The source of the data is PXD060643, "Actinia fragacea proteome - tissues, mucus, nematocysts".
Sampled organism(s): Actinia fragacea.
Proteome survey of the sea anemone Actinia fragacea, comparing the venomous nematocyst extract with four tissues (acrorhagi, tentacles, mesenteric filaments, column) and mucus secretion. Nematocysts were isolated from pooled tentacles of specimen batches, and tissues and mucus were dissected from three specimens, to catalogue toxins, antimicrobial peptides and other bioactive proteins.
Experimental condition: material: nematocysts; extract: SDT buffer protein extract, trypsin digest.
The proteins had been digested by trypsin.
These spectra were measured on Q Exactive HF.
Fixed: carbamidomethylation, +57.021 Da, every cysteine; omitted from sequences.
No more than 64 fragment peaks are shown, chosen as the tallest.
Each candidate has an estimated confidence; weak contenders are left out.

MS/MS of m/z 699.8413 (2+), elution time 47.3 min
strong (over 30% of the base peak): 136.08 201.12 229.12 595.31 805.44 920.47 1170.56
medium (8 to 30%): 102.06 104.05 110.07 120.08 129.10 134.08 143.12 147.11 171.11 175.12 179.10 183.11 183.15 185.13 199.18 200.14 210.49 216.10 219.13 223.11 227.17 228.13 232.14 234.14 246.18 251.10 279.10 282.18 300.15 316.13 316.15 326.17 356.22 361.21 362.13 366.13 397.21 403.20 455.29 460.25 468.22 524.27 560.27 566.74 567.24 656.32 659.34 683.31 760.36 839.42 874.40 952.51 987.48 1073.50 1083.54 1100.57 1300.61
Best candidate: VESYDPIAYDVK (secure, 99%)
Mods: none | Mass error: -2.4 ppm | Cleavages seen: 9 of 11 | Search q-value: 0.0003 | From protein: Microtubule-actin cross-linking factor 1-like (LOC116304392, A0A6P8IUX8) | Order not shown by the fragments: V1-E2, P6-I7
Labelled peaks:
102.06  imm. E
129.10  y(1)-H2O
136.08  imm. Y
147.11  y(1)
185.13  int. IA
201.12  a(2)
223.11  int. SY-CO
229.12  b(2)
246.18  y(2)
251.10  int. SY
279.10  int. YD
282.18  int. PIA
316.15  b(3)
326.17  int. DPI
361.21  y(3)
366.13  int. SYD
397.21  int. DPIA
524.27  y(4)
560.27  int. PIAYD
595.31  y(5)
659.34  int. PIAYDV
805.44  y(7)
920.47  y(8)
1083.54  y(9)
1170.56  y(10)